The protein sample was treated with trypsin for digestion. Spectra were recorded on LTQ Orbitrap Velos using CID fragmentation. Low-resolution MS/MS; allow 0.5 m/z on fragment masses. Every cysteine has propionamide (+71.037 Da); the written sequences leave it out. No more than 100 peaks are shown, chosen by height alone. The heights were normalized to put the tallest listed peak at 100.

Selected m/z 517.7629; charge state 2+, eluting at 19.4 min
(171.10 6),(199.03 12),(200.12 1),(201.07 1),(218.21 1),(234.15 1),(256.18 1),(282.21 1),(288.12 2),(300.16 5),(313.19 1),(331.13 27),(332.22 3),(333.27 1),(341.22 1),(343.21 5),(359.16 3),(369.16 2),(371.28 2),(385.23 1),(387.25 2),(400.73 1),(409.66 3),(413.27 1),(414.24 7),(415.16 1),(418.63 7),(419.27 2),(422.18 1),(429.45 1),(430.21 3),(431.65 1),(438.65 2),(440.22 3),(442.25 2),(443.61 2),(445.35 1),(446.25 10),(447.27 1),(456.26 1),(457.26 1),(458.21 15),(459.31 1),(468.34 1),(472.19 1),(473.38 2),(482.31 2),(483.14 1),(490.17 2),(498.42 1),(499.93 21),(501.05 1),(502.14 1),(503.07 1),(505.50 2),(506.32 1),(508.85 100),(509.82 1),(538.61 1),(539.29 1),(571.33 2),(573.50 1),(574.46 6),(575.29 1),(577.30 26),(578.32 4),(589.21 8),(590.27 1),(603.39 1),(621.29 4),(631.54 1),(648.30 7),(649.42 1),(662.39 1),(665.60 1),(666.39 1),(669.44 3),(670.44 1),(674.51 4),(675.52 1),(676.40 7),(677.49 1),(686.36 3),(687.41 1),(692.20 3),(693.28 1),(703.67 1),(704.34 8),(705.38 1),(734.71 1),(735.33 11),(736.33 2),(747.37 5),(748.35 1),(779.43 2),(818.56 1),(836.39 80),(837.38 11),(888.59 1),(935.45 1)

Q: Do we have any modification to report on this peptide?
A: No, nothing to report.

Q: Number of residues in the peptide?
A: The peptide has 10 residues.

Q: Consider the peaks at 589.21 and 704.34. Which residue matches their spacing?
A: They sit 115.13 apart, and that matches aspartate (D) (residue mass 115.03).

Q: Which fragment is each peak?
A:
331.13  y3 +PSK
446.25  y4 +D
648.30  y6 +MA
735.33  y7 +S
836.39  y8 +T
418.63  y8^2
199.03  b2 +VV
300.16  b3 +T
589.21  b6 +SMA
704.34  b7 +D
369.16  b4-H2O
686.36  b7-H2O
171.10  a2
676.40  a7
508.85  prec-H2O^2
447.27  y4 iso1
590.27  b6 iso1
649.42  y6 iso1
687.41  b7-H2O iso1
705.38  b7 iso1
736.33  y7 iso1
837.38  y8 iso1

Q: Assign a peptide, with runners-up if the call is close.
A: VVTSMADPSK
Conf.: 95%
Alternatives: -